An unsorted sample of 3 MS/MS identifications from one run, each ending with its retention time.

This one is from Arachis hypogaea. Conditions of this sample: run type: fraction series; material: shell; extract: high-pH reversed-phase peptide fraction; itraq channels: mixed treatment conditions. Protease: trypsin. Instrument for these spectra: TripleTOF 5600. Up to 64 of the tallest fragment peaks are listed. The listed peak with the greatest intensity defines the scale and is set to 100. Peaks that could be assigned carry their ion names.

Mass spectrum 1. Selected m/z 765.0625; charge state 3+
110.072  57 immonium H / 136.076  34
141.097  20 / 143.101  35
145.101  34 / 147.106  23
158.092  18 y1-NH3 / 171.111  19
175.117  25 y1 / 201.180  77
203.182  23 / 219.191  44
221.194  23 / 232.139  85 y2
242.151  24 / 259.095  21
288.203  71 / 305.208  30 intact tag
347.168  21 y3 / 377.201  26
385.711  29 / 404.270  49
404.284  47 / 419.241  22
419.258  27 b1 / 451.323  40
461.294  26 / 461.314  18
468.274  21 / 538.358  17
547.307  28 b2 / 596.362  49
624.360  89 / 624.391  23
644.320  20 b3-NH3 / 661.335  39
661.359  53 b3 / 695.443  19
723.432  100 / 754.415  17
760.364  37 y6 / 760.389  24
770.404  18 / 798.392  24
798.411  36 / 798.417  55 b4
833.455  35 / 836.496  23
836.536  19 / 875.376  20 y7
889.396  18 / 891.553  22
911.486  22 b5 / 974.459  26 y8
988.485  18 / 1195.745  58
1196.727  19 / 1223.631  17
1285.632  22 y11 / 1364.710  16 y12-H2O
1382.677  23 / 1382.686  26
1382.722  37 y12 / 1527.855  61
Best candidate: (itraq8)-NQNHLPPTLVDLNWN(deam)GR (confidence 0.98)
tR = 33.5 min

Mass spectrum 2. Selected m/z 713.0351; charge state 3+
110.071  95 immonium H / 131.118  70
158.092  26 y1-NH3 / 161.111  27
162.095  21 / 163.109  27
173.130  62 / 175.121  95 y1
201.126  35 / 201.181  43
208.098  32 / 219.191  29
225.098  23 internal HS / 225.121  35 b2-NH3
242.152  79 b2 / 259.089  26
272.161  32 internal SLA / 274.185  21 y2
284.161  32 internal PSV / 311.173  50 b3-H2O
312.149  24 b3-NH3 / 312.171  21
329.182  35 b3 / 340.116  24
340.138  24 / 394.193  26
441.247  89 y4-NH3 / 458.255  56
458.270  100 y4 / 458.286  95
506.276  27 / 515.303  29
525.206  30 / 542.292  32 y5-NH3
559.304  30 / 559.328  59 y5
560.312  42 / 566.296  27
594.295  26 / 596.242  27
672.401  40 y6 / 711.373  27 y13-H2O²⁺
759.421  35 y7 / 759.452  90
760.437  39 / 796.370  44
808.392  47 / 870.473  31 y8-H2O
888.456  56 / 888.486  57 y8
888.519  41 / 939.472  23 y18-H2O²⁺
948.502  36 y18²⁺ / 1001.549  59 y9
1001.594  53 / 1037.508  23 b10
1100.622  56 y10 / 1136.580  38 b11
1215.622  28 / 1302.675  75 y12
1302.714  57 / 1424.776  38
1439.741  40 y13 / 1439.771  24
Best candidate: IQSLAGQHSDVLESLTPSVR (confidence 0.99)
tR = 26.0 min

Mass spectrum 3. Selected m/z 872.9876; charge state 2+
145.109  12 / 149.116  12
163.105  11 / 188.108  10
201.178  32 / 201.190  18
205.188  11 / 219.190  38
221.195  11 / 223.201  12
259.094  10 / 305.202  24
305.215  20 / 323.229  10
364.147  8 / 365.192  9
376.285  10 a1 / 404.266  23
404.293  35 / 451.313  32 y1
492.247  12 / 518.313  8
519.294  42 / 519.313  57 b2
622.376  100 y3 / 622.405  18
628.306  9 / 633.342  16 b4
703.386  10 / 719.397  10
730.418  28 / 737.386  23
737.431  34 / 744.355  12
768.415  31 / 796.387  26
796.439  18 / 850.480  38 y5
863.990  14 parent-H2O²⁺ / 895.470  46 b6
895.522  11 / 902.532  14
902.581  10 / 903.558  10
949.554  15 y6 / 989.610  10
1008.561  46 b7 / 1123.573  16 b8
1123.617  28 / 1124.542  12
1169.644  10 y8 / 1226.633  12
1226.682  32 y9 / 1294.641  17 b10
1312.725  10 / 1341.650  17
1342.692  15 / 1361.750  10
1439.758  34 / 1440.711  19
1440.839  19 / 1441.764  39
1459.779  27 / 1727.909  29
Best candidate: (itraq8)-VDGGYVLN(deam)GNK(itraq8) (confidence 0.99)
tR = 14.4 min